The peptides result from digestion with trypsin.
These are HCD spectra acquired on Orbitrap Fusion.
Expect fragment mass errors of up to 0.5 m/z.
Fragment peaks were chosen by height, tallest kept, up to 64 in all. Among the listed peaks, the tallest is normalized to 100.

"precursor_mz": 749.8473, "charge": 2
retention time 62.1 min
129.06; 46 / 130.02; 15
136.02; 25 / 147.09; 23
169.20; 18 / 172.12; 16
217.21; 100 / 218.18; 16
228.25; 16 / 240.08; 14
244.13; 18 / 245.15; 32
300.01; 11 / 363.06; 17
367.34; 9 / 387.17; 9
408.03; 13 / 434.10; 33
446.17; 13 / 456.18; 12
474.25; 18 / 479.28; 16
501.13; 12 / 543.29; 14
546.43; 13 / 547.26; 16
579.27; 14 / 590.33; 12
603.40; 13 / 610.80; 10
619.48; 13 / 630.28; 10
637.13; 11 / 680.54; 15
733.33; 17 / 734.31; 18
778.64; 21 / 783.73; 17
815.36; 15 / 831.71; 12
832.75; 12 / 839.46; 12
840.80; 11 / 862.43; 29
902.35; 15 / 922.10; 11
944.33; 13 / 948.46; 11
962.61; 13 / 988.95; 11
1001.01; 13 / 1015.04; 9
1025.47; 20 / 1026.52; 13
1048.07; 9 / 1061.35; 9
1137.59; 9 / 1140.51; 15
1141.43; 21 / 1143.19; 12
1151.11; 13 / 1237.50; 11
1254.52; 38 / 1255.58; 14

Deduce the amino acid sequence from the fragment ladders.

In neutral form, the 2+ precursor at m/z 749.8473 has a mass of 1497.680 Da.

y series read C-terminus first; origin at water plus a proton (19.018):
y1 147.09: +128.07 = K/Q
y3 363.06: +215.97 = a gap that may be C + L/I, or D + T, or E + S (this step gives no order)
y4 434.10: +71.04 = A
y5 547.26: +113.16 = L/I
y6 733.33: +186.07 = W
y7 862.43: +129.10 = E
y8 1025.47: +163.04 = Y
y9 1140.51: +115.04 = D
y10 1254.52: +114.01 = N
From: last y ion; to: whole peptide (MH+); difference: 244.17 = a gap that may be D + E, or F + P, or L/I + M, or M(+15.99) + P (this step gives no order)

b ions: N-terminus first, starting mass one proton (1.007):
b2 245.15: +244.14 = a gap that may be D + E, or F + P, or L/I + M, or M(+15.99) + P (this step gives no order)
b4 474.25: +229.10 = a gap that may be D + N, or K/Q + T (this step gives no order)
b5 637.13: +162.88 = Y

These steps get as far as [244.14 Da]NDYEWLA[215.97 Da](K/Q), leaving the gaps open. Any L could be I.

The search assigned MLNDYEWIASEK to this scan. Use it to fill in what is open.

244.14: ML, 244.125 by calculation
215.97: SE, 216.075 by calculation
Peptide mass: 1497.681 Da (calculated).

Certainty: high
Labelled peaks: 147.09 y1, 363.06 y3, 434.10 y4, 547.26 y5, 733.33 y6, 367.34 y6++, 862.43 y7, 1025.47 y8, 1140.51 y9, 1254.52 y10, 245.15 b2, 474.25 b4, 637.13 b5, 129.06 y1-H2O, 1237.50 y10-NH3, 456.18 b4-H2O, 217.21 a2, 446.17 a4, 136.02 imm Y, 1026.52 y8 isotope, 1255.58 y10 isotope